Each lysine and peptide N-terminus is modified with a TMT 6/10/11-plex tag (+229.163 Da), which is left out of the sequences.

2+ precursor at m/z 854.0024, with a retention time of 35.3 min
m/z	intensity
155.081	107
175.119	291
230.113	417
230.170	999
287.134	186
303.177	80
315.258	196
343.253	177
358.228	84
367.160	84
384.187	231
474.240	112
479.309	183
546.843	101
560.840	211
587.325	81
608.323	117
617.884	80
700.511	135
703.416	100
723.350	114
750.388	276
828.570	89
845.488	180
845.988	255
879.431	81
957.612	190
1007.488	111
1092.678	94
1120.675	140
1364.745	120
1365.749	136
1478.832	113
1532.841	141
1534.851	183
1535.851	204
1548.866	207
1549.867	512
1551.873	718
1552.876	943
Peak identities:
- y1+, 175.119
- intact tag, 230.170
- y2+, 303.177
- a1+, 315.258
- b1+, 343.253
- y4+, 474.240
- b5++, 560.840
- y5+, 587.325
- b2+, 700.511
- y6+, 750.388
- b3+, 828.570
- p-NH3++, 845.488
- p-NH3++ iso1, 845.988
- y7+, 879.431
- b4+, 957.612
- y8+, 1007.488
- a5+, 1092.678
- b5+, 1120.675
- y9+, 1364.745
- y9+ iso1, 1365.749
Top hit: IKQEYIGNQR
Estimated probability: 0.99
Close rivals: none close
Formula: C70[13C]8H129N19[15N]2O21
Monoisotopic mass: 1705.9881 Da
Bond coverage: 8 of 9
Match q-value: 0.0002

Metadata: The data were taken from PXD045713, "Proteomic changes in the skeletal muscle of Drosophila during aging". Sample organism: Drosophila melanogaster. Conditions of this sample: run type: fraction series; strain: w1118; material: thorax (skeletal muscle), male; mixed conditions: age 1 week and 8 weeks; fraction: 2. enzyme=trypsin. Fragmentation by HCD; spectra measured on Orbitrap Fusion.